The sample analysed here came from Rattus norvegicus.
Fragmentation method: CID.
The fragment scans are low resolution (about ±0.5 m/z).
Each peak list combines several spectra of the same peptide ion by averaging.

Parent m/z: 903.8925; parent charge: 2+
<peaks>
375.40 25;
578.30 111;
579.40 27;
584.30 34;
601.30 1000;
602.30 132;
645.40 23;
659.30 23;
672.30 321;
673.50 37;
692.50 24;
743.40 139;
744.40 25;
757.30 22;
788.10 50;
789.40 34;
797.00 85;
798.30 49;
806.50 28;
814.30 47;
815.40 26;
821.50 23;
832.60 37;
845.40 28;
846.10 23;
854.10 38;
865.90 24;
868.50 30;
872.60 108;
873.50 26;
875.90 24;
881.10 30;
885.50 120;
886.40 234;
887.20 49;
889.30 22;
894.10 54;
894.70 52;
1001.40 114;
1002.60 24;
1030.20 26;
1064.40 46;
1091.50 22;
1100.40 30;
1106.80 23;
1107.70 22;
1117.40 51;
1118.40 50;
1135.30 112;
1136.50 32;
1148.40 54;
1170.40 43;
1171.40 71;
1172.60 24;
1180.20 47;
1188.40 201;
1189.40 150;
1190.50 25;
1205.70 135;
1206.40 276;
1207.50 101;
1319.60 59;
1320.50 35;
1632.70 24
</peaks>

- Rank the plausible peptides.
  VDSGENGFEEAAPEEAR
Estimated confidence: 99%

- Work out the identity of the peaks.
  601.30 = y5; 672.30 = y6; 1206.40 = b12; 1188.40 = b12-H2O; 1189.40 = b12-H2O 13C; 743.40 = y7; 1205.70 = y11; 1001.40 = y9; 1135.30 = b11; 872.60 = y8; 1207.50 = b12 13C; 797.00 = y15++; 1319.60 = y12; 1148.40 = y10; 1117.40 = b11-H2O; 1064.40 = b10; 1320.50 = y12 13C; 789.40 = b8-NH3; 1136.50 = b11 13C; 806.50 = b8; 873.50 = y8 13C; 375.40 = y3; 744.40 = y7 13C; 1632.70 = b16; 1002.60 = y9 13C; 659.30 = b7